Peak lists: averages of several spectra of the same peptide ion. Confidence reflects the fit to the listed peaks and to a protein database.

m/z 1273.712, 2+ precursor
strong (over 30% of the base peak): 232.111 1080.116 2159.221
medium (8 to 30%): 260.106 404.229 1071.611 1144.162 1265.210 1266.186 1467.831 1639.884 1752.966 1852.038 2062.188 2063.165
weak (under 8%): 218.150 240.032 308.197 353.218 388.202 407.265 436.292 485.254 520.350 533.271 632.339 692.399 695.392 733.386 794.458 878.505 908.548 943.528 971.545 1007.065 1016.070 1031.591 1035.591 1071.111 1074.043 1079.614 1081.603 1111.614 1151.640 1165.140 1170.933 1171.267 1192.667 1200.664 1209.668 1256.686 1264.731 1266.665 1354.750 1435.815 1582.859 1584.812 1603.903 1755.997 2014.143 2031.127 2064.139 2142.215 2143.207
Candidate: C[Carbamidomethyl]VKPPIVIGDISRPAPITVEWAK [0.99]
Modified residues: carbamidomethylation on C1
Calculated monoisotopic mass: 2545.4091 Da
Share of listed intensity explained: 81%
Ion assignments: y2 (218.150); a2 (232.111); b2 (260.106); int. PPI (308.197); b3 (388.202); y3 (404.229); int. PPIV (407.265); int. KPPI (436.292); b4 (485.254); int. PPIVI (520.350); y4 (533.271); y5 (632.339); b6 (695.392); y6 (733.386); b7 (794.458); y8 (943.528); y19^2 (1031.591); y20-H2O^2 (1071.111); y20-NH3^2 (1071.611); y20^2 (1080.116); y10 (1111.614); y21^2 (1144.162); b21^2 (1165.140); b11 (1192.667); b22^2 (1200.664); parent-NH3^2 (1265.210); y12 (1354.750); b13 (1435.815); y13 (1467.831); y14 (1582.859); b15 (1603.903); y15 (1639.884); y16 (1752.966); y17 (1852.038); b19 (2014.143); y19 (2062.188); y19 13C (2063.165); y19 13C2 (2064.139); y20-NH3 (2142.215); b20 (2143.207); y20 (2159.221)

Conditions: The sample derives from Escherichia coli. For these spectra the fragmentation method was HCD.